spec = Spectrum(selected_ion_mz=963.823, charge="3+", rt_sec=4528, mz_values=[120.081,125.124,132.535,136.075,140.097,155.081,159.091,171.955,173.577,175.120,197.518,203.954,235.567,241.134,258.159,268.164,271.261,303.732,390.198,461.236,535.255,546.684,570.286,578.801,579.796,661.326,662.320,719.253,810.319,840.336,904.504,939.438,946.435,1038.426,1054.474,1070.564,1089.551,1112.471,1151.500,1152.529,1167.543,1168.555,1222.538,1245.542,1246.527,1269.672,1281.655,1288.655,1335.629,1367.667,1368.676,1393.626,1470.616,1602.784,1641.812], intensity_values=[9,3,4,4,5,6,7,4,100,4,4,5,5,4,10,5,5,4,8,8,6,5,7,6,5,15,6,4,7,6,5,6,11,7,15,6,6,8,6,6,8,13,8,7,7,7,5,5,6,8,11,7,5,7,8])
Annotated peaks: y6 at 661.326 | y7 +C(+45.99) at 810.319 | y9 +DL at 1038.426 | y10 +L at 1151.500 | y11 +A at 1222.538 | y12 +L at 1335.629 | y15 +PGI at 1602.784 | b7-NH3 at 662.320 | b12-H2O^2+ at 578.801 | b13-H2O at 1269.672
Peptide call: QVASHVGLHSASIPGILALDLC(+45.99)PSDTNK
Confidence in the match: 90%
Runners-up: none
Mods: methylthio (MMTS) blocking on C22
Molecular formula: C124H205N35O40S2
Intensity explained: 16%
Protein match: Pre-mRNA-processing factor 19 (Prpf19, Q99KP6)
Location: 209-236

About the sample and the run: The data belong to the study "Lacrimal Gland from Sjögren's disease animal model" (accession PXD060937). Source species: Mus musculus. Sample conditions: material: lacrimal gland; strain: NOR/LtJ (NOD-derived); health: Sjögren's disease model (dry eye); time: 38 weeks of age; extract: urea lysate, S-Trap tryptic digest. Proteins were cut into peptides with trypsin. MS2 spectra: HCD, acquired on Orbitrap Fusion ETD.